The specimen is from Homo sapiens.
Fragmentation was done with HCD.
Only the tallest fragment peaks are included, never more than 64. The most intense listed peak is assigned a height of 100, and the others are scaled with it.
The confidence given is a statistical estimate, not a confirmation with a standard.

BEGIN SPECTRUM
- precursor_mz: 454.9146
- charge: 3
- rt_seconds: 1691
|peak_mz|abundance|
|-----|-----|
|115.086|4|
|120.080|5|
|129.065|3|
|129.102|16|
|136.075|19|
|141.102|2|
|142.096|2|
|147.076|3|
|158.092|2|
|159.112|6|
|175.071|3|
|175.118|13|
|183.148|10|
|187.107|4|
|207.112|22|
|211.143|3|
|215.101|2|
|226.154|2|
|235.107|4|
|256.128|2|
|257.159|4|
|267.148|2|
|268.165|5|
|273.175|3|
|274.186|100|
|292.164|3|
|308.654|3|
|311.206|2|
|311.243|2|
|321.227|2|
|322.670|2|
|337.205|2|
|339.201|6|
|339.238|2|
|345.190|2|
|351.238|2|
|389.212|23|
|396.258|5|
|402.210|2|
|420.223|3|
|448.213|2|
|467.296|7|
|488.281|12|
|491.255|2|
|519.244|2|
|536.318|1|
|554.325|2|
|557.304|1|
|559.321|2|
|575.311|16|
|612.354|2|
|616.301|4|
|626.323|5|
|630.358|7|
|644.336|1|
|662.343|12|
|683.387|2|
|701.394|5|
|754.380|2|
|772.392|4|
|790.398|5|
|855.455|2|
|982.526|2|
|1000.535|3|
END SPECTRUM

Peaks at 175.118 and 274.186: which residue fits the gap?
Spacing 99.068 -> valine (V), residue mass 99.068.

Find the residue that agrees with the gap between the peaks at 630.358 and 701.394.
Delta = 71.036; match: alanine (A) (residue mass 71.037).

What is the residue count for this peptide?
13 amino acid residues.

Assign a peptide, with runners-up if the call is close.
- AYKPIGASSVDVR (confidence 0.99)

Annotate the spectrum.
| m/z | ion |
|---|---|
| 175.118 | y1 |
| 274.186 | y2 |
| 389.212 | y3 |
| 488.281 | y4 |
| 575.311 | y5 |
| 662.343 | y6 |
| 790.398 | y8 |
| 1000.535 | y10 |
| 235.107 | b2 |
| 630.358 | b6 |
| 701.394 | b7 |
| 158.092 | y1-NH3 |
| 257.159 | y2-NH3 |
| 557.304 | y5-H2O |
| 644.336 | y6-H2O |
| 322.670 | y6-H2O++ |
| 772.392 | y8-H2O |
| 982.526 | y10-H2O |
| 345.190 | b3-H2O |
| 683.387 | b7-H2O |
| 207.112 | a2 |
| 129.065 | int GA |
| 147.076 | int SS-CO |
| 159.112 | int SV-CO |
| 175.071 | int SS |
| 183.148 | int PI-CO |
| 187.107 | int SV |
| 211.143 | int PI |
| 215.101 | int VD |
| 226.154 | int KP |
| 268.165 | int PIG |
| 292.164 | int YK |
| 339.201 | int PIGA |
| 339.238 | int KPI |
| 396.258 | int KPIG |
| 136.075 | imm Y |

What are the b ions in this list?
b2, b6 and b7.

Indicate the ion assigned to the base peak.
Peak at m/z 274.186, assigned y2: the last 2 residues (VR), charge 1+.